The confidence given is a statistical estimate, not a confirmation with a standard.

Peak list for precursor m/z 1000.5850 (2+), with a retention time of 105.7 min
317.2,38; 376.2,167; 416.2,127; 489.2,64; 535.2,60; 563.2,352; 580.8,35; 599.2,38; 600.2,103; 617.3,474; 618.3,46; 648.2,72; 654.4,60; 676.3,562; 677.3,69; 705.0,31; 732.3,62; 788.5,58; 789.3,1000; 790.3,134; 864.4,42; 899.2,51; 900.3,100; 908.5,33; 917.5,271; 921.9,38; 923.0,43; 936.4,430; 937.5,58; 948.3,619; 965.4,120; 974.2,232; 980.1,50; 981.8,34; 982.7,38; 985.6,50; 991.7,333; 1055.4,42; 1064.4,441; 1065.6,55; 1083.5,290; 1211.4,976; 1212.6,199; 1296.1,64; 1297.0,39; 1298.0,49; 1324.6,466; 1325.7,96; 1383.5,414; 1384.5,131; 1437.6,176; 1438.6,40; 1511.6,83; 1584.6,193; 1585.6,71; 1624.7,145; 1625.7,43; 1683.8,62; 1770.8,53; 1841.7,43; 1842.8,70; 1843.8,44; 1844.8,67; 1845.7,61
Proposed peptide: (tmt)-SVFIIFFQGDQLK(tmt) 99%
Intensity explained: 79%
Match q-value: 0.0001
Measured neutral mass: 1999.155 Da
Order not shown by the fragments: Q8-G9
Ion assignments: 317.2 is b1, 376.2 is y1, 416.2 is b2, 489.2 is y2, 535.2 is a3, 563.2 is b3, 599.2 is y3-H2O, 600.2 is y3-NH3, 617.3 is y3, 618.3 is y3 iso1, 648.2 is a4, 676.3 is b4, 677.3 is b4 iso1, 732.3 is y4, 789.3 is y5 or b5, 900.3 is y6-NH3, 908.5 is a6, 917.5 is y6, 936.4 is b6, 937.5 is b6 iso1, 991.7 is parent-H2O^2, 1055.4 is a7, 1064.4 is y7, 1083.5 is b7, 1211.4 is y8, 1212.6 is y8 iso1, 1324.6 is y9, 1325.7 is y9 iso1, 1383.5 is b10, 1384.5 is b10 iso1, 1437.6 is y10, 1438.6 is y10 iso1, 1511.6 is b11, 1584.6 is y11, 1585.6 is y11 iso1, 1624.7 is b12, 1625.7 is b12 iso1, 1683.8 is y12

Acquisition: The biological material was derived from Mus musculus. Proteins were digested with trypsin. Fragment ions were generated by CID. Fragment m/z values are accurate only to about 0.5.